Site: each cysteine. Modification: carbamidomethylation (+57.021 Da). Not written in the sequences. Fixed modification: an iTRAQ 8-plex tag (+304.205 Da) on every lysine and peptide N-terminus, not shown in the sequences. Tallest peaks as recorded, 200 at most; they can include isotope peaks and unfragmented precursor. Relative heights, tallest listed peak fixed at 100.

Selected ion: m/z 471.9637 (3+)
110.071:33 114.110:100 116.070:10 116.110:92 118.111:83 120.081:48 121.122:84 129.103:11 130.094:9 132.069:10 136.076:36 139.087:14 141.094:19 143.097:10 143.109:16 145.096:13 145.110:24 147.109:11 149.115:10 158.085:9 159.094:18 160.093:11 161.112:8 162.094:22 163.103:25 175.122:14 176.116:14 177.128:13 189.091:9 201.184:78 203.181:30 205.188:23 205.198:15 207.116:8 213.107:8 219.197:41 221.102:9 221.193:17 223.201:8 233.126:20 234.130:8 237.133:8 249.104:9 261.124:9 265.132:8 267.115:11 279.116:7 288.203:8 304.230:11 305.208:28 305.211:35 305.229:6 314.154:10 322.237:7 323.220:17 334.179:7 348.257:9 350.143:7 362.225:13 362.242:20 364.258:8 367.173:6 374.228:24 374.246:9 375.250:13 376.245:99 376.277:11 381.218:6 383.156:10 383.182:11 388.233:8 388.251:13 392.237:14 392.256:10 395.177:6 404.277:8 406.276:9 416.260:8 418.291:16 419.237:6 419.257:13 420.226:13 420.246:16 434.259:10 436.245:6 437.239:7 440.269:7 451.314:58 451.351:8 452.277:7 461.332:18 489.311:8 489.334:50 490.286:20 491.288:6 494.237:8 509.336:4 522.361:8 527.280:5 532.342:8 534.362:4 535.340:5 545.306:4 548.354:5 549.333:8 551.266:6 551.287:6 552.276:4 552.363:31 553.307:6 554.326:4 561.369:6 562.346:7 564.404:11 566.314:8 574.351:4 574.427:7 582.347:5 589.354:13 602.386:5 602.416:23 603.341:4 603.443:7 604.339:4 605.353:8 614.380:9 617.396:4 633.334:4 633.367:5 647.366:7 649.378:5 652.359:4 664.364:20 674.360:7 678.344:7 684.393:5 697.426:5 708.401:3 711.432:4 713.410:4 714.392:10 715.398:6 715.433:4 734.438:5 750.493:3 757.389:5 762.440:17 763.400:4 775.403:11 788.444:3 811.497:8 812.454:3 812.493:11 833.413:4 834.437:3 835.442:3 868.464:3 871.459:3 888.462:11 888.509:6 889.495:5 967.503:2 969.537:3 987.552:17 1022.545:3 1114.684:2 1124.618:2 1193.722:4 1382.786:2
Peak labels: 114.110 is tag reporter | 116.110 is tag reporter | 118.111 is tag reporter | 121.122 is tag reporter | 136.076 is imm Y | 305.211 is tag ion | 348.257 is a1 | 376.245 is b1 | 451.314 is y1 | 461.332 is a2 | 489.334 is b2 | 534.362 is y2-H2O | 535.340 is y2-NH3 | 552.363 is y2 | 574.427 is a3 | 602.416 is b3 | 697.426 is y3-H2O | 715.433 is y3 | 812.493 is y4
Candidate: AILPYTK
Confidence in the match: high, 95%
Alternative assignments: nothing close
Modifications: only the fixed ones
Elemental formula: C53[13C]14H112N14[15N]2O16
Monoisotopic mass: 1412.8853 Da
Error: -11.3 ppm
Backbone bonds with an ion: 6 of 6
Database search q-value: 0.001
Organism: Felis catus
Order not fixed by the main ion series: none

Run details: The sample was taken from Felis catus. Sample details: time: 7 days post-infection. Cleavage enzyme: trypsin. Acquisition was done on TripleTOF 5600.